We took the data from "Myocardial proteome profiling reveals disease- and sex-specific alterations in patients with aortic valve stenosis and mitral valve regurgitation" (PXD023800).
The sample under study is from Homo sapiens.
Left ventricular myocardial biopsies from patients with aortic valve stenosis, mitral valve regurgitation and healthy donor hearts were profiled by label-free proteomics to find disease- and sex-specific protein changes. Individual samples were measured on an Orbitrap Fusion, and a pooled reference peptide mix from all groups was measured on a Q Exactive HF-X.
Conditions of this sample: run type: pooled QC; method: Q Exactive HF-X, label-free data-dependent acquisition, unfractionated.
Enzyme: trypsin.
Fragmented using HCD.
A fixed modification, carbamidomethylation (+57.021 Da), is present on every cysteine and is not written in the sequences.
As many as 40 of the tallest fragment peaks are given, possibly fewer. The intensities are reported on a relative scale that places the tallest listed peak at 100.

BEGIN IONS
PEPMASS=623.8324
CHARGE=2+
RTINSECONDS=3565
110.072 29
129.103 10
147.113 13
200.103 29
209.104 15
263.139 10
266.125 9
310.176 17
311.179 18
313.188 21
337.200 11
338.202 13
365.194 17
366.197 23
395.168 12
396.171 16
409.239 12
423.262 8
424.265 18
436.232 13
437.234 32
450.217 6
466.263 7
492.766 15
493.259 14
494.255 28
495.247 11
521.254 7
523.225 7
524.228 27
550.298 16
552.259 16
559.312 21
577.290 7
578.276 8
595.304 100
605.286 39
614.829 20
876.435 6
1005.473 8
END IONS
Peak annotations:
ion	m/z
y2	263.139
y9++	559.312
b8++	492.766
y9-H2O++	550.298
prec-H2O++	614.829
Best hit: ERLEAQTRPF
ID confidence: speculative, 15%
Other possibilities: LKELHFSNMK, speculative, 10%; none of these, fair, 75%
Different peptides fit this precursor.
Precursor neutral mass: 1245.650 Da